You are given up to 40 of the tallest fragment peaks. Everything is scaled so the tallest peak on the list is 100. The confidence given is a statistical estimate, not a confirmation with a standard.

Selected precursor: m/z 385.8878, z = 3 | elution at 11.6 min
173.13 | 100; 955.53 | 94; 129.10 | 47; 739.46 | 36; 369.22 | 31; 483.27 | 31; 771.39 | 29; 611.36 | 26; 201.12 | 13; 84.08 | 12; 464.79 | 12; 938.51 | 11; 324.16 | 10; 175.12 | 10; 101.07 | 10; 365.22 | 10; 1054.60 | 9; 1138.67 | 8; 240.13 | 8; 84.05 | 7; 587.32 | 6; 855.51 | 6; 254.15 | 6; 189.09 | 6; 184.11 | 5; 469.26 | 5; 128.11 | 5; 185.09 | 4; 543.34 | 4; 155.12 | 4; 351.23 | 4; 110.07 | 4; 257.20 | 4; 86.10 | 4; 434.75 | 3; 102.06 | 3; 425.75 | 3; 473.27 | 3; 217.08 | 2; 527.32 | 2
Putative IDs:
#1 TVSEKKNPPR [0.99]
Modified residues: none; Elemental formula: C49H86N16O16; Calculated mass: 1154.6408 Da; Intensity explained: 69%; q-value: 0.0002; Protein's organism: Homo sapiens
Assigned peaks: Imm-E-H2O 84.05, Imm-K-NH3 84.08, Imm-E 102.06, a2 173.13, y1 175.12, internal SE-CO 189.09, b2 201.12, internal SE 217.08, internal KK 257.20, y3 369.22, y7-H2O²⁺ 425.75, y7²⁺ 434.75, y8-H2O²⁺ 469.26, internal SEKK 473.27, y4 483.27, y5 611.36, y6 739.46, y8-NH3 938.51, y8 955.53, y9 1054.60

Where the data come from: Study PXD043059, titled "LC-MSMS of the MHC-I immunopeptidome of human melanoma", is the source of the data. Origin (species): Homo sapiens. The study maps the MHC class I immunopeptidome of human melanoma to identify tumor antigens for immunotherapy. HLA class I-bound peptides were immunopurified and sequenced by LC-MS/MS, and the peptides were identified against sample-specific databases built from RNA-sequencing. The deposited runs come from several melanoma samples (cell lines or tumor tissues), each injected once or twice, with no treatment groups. Experimental condition: extract: MHC class I immunoprecipitated peptides. Undigested sample; no protease applied. Instrument | orbitrap.